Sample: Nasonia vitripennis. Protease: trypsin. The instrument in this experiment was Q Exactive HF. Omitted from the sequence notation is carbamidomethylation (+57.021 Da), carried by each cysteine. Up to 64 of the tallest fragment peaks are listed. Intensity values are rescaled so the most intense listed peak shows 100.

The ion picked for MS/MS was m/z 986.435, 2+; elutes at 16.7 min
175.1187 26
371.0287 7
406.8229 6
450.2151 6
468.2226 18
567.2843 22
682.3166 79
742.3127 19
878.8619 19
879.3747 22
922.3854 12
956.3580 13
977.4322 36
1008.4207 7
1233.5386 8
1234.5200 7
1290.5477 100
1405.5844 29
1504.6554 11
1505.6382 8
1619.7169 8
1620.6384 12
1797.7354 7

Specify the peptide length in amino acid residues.
Residues: 17.

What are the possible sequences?
KSHDVDGPQHEYMTGDR
Probability correct: 99%
Other possibilities: nothing close

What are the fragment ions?
m/z 175.1187: y1
m/z 450.2151: b4-18
m/z 468.2226: b4
m/z 567.2843: b5
m/z 682.3166: b6
m/z 742.3127: y6
m/z 878.8619: y15^2
m/z 922.3854: y16^2
m/z 977.4322: parent-18^2
m/z 1008.4207: y8
m/z 1233.5386: y10
m/z 1290.5477: y11
m/z 1405.5844: y12
m/z 1504.6554: y13
m/z 1797.7354: b16

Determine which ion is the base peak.
The peak at m/z 1290.5477 is assigned to y11, which represents the last 11 residues (GPQHEYMTGDR), charge 1+.

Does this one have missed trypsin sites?
The number of missed sites is 1: after K1.

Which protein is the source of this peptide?
Uncharacterized protein (A0A7M7TCF4), residues 579 to 595.